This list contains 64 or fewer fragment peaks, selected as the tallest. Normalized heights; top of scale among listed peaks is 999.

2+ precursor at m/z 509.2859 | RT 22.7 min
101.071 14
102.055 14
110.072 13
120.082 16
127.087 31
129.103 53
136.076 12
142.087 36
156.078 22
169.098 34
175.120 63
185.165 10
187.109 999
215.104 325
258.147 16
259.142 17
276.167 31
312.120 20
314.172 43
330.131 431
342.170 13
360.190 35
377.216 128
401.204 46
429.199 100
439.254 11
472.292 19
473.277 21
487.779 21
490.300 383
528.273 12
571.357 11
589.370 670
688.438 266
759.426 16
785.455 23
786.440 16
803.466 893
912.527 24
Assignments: 175.120 y1, 187.109 a2, 215.104 b2, 259.142 y2-NH3, 276.167 y2, 312.120 b3-H2O, 314.172 internal VDV, 330.131 b3, 360.190 y3-NH3, 377.216 y3, 401.204 a4, 429.199 b4, 472.292 y4-H2O, 473.277 y4-NH3, 490.300 y4, 528.273 b5, 571.357 y5-H2O, 589.370 y5, 688.438 y6, 785.455 y7-H2O, 786.440 y7-NH3, 803.466 y7
Best hit: DVDVVLTTR, near certain, 99%
PTMs: none; Molecular formula: C43H76N12O16; Calculated mass: 1016.5502 Da; Error: +6.9 ppm; Intensity explained: 93%; Backbone bonds with an ion: 7 of 8; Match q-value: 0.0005; Source protein: NAD(P)-dependent iron-only hydrogenase catalytic subunit (SAMN02745219_01250, A0A1M6EME0); Measured neutral mass: 1016.557 Da

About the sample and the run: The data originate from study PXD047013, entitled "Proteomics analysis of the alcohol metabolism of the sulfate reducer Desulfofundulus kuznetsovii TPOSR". Species of origin: Desulfofundulus sp. TPOSR. Protease: trypsin. Mass spectrometer Orbitrap Exploris 480, fragmentation HCD.